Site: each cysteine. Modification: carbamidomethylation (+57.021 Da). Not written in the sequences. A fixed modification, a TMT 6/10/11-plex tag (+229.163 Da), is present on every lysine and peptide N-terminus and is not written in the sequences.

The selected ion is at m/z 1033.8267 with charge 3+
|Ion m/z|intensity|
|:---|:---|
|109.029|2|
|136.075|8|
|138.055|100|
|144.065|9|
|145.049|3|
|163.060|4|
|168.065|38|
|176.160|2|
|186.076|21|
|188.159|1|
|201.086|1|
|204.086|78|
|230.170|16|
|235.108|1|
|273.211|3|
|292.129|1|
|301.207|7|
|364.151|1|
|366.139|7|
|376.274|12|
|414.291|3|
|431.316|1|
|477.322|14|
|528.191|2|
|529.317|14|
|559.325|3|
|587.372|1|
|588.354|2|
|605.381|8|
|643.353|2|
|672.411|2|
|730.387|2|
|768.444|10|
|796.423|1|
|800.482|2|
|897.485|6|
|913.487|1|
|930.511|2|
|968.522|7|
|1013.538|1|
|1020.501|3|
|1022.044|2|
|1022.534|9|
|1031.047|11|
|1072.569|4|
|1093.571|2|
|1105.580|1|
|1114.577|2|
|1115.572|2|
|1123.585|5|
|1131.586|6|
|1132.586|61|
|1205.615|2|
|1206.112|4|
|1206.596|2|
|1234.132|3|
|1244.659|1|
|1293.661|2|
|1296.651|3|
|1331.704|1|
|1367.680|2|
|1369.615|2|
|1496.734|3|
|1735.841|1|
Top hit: ALDN[+1038.3751]SSLYAEYQTK [high]
PTMs: an N-glycan of composition HexNAc2Hex3Fuc1 on N4 | Formula: C126[13C]8H213N21[15N]2O59 | Intensity explained: 88% | Observed mass: 3098.458 Da
Marked peaks: 376.274 -> y1; 477.322 -> y2; 605.381 -> y3; 768.444 -> y4; 897.485 -> y5; 968.522 -> y6; 1131.586 -> y7; 1244.659 -> y8; 1331.704 -> y9; 301.207 -> b1; 414.291 -> b2; 529.317 -> b3; 730.387 -> b5; 930.511 -> b7; 1093.571 -> b8; 1293.661 -> b10; 587.372 -> y3-H2O; 588.354 -> y3-NH3; 913.487 -> b7-NH3; 273.211 -> a1; 138.055 -> HexNAc fragment oxonium; 144.065 -> HexNAc fragment oxonium; 168.065 -> HexNAc-2H2O oxonium; 186.076 -> HexNAc-H2O oxonium; 204.086 -> HexNAc oxonium; 366.139 -> HexHexNAc oxonium; 528.191 -> Hex2HexNAc oxonium; 1031.047 -> Y0²⁺; 1132.586 -> Y1²⁺; 1205.615 -> Y1+Fuc²⁺; 1234.132 -> Y2²⁺; 201.086 -> internal AE; 235.108 -> internal YA; 292.129 -> internal YQ; 364.151 -> internal YAE; 136.075 -> immonium Y; 230.170 -> cleaved tag; 1206.112 -> Y1+Fuc²⁺+i

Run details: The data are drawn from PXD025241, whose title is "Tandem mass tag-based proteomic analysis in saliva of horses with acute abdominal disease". Sample species: Equus caballus. Cleaved with trypsin. Acquisition instrument: Q Exactive Plus.